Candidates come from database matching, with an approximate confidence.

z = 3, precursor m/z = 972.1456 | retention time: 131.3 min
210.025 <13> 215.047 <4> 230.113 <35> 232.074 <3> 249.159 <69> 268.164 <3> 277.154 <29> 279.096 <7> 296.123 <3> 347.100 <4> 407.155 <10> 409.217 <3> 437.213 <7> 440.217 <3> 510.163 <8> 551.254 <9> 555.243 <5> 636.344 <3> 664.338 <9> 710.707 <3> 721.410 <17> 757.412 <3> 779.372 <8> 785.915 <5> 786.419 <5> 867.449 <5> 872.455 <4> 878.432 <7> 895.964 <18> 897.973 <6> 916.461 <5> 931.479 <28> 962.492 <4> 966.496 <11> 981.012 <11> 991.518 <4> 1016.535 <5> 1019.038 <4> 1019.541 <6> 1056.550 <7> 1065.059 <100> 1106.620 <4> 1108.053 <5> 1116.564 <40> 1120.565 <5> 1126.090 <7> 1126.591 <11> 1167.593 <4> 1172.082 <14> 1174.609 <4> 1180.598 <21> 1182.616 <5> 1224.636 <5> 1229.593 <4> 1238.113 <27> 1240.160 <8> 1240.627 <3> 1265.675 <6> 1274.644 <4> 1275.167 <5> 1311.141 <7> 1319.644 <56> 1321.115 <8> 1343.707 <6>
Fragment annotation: y5+ = 721.410 | y12++ = 757.412 | y13++ = 785.915 | y14++ = 867.449 | y15++ = 895.964 | y16++ = 931.479 | y17++ = 981.012 | y18++ = 1016.535 | y19++ = 1065.059 | y20++ = 1116.564 | y21++ = 1180.598 | y22++ = 1238.113 | y23++ = 1319.644 | b2+ = 277.154 | b3+ = 440.217 | b4+ = 555.243 | y7-NH3+ = 916.461 | y19-NH3++ = 1056.550 | y20-NH3++ = 1108.053 | y21-NH3++ = 1172.082 | y22-NH3++ = 1229.593 | y23-NH3++ = 1311.141 | a2+ = 249.159 | int(QC) = 232.074 | int(PAV) = 268.164 | int(YD) = 279.096 | int(DQC) = 347.100 | int(YDQ) = 407.155 | int(YDQC) = 510.163 | y13++ isotope = 786.419
Rank 1: YIYDQCPAVAGYGPIEQLPDYNRIR
Est. probability: 0.99
Mods: none
Calculated mass: 2913.4120 Da
Mass error: +1.0 ppm
Matched intensity: 70%
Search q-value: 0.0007
Protein's organism: Homo sapiens
Stretches of unproven order: Y1-I2, P14-D20, Y21-R25

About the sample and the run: The study covers Homo sapiens and Mus musculus. The protease used was trypsin. Tandem mass spectra were obtained on Q Exactive.